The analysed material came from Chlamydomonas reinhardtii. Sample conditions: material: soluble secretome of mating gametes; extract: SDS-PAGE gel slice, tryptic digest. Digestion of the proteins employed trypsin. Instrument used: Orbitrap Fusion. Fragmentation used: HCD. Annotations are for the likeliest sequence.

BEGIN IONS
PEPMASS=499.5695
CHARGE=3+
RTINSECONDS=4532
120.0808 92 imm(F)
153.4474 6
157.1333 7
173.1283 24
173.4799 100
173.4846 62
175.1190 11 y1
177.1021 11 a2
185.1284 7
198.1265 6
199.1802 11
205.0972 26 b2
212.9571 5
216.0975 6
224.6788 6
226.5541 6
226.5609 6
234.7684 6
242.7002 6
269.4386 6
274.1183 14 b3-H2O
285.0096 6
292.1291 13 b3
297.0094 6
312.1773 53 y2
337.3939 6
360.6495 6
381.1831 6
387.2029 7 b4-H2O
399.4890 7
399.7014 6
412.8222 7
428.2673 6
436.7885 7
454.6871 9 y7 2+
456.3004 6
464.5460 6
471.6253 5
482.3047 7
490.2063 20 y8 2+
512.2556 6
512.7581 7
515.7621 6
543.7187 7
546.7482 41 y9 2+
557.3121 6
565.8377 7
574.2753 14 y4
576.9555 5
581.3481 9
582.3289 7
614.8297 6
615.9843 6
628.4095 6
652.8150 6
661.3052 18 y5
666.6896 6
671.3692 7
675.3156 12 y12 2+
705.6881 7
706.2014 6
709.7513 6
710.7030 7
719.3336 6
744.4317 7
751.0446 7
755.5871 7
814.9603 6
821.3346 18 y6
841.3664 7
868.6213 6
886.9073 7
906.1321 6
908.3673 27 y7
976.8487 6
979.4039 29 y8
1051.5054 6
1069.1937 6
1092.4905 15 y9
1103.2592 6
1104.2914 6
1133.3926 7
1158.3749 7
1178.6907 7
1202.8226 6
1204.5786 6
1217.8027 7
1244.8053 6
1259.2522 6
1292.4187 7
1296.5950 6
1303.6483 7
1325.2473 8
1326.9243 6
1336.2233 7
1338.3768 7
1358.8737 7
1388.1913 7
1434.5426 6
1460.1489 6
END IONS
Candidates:
1) FGSILASC[+57.0215]SFDHR | 0.99
Modifications: carbamidomethylation on C8
Chemical formula: C65H97N19O20S
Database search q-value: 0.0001
Source protein: Uncharacterized protein (CHLRE_17g715750v5, A8JD99)
Location: 68-80
Taxon: Chlamydomonas reinhardtii
Order not fixed by the main ion series: F10-D11